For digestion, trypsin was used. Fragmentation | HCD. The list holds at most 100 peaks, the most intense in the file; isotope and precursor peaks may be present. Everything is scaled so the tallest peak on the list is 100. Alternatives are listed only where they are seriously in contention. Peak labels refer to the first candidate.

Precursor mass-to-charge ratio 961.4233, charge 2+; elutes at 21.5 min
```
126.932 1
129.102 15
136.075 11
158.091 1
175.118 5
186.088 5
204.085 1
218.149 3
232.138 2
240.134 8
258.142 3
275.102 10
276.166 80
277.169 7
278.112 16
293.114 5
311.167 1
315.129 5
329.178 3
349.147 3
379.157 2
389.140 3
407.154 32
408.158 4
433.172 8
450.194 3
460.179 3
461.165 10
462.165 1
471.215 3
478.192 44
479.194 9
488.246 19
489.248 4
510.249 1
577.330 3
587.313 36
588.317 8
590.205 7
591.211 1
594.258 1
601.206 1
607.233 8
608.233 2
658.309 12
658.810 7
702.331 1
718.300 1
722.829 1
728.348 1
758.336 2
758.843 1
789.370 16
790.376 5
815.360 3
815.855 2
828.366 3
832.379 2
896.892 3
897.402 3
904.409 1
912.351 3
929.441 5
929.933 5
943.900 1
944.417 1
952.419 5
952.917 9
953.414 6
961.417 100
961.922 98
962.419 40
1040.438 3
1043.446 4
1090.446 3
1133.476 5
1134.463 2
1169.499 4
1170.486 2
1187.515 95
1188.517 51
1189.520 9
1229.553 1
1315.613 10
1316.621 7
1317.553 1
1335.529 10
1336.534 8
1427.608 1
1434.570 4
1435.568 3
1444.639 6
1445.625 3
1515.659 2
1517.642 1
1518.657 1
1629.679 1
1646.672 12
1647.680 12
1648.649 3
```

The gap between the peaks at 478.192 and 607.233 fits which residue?
Measured gap 129.041 versus residue mass 129.043: a match to glutamate (E).

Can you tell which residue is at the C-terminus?
Arginine [R].

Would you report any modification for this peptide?
Yes. Modification entry: acetylation on the N-terminus.

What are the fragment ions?
| m/z | ion |
|---|---|
| 136.075 | immonium Y |
| 158.091 | y1-NH3 |
| 175.118 | y1 |
| 186.088 | internal NA |
| 240.134 | internal EK-H2O |
| 258.142 | internal EK |
| 275.102 | b2-H2O |
| 276.166 | y2 |
| 277.169 | y2 iso1 |
| 278.112 | internal YN |
| 293.114 | b2 |
| 315.129 | internal NAE |
| 329.178 | internal AEK |
| 349.147 | internal YNA |
| 379.157 | a3 |
| 389.140 | b3-H2O |
| 407.154 | b3 |
| 408.158 | b3 iso1 |
| 450.194 | a4 |
| 460.179 | b4-H2O |
| 461.165 | b4-NH3 |
| 462.165 | b4-NH3 iso1 |
| 471.215 | y4-NH3 |
| 478.192 | b4 |
| 479.194 | b4 iso1 |
| 488.246 | y4 |
| 489.248 | y4 iso1 |
| 587.313 | y5 |
| 588.317 | y5 iso1 |
| 590.205 | b5-NH3 |
| 591.211 | b5-NH3 iso1 |
| 594.258 | y11(2+) |
| 601.206 | internal PEGDSD |
| 607.233 | b5 |
| 608.233 | b5 iso1 |
| 658.309 | y12(2+) |
| 658.810 | y12(2+) iso1 |
| 702.331 | y6 |
| 718.300 | b6-NH3 |
| 722.829 | y13(2+) |
| 789.370 | y7 |
| 790.376 | y7 iso1 |
| 815.360 | y15(2+) |
| 815.855 | y15(2+) iso1 |
| 832.379 | b7 |
| 896.892 | y16(2+) |
| 897.402 | y16(2+) iso1 |
| 904.409 | y8 |
| 952.419 | parent-H2O(2+) |
| 952.917 | parent-NH3(2+) |
| 953.414 | parent-NH3(2+) iso1 |
| 961.417 | parent(2+) |
| 961.922 | parent(2+) iso1 |
| 962.419 | parent(2+) iso2 |
| 1133.476 | b10 |
| 1169.499 | y11-H2O |
| 1170.486 | y11-NH3 |
| 1187.515 | y11 |
| 1188.517 | y11 iso1 |
| 1189.520 | y11 iso2 |
| 1315.613 | y12 |
| 1316.621 | y12 iso1 |
| 1335.529 | b12 |
| 1336.534 | b12 iso1 |
| 1427.608 | y13-NH3 |
| 1444.639 | y13 |
| 1646.672 | b15 |
| 1647.680 | b15 iso1 |

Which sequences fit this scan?
* [Acetyl]-SYNAEKPEGDSDVPDTR (very high)

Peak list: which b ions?
b2, b3, b4, b5, b7, b10, b12 and b15.

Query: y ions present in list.
y1, y2, y4, y5, y6, y7, y8, y11, y12, y13, y15 and y16.

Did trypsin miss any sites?
Zero missed sites.